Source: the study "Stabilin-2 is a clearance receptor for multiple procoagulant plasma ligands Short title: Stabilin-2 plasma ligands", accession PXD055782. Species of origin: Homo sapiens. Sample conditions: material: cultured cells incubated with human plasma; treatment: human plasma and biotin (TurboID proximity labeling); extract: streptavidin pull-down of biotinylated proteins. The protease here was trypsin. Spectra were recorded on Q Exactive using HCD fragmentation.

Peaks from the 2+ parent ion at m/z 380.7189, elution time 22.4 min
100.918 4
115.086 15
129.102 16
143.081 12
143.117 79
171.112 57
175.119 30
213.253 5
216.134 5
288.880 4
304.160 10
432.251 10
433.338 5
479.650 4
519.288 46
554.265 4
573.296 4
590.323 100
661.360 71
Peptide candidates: {"VAASKER": "high"}
Modifications: none | Formula: C31H57N11O11 | Calculated monoisotopic mass: 759.4239 Da | Bond coverage: 6 of 6 | Measured neutral mass: 759.423 Da | Stretches of unproven order: none
Peaks accounted for:
ion	m/z
y1	175.12
y2	304.16
y3	432.25
y4	519.29
y5	590.32
y6	661.36
b2	171.11
y5-NH3	573.30
a2	143.12
int(AA-CO)	115.09
int(AA)	143.08
int(SK)	216.13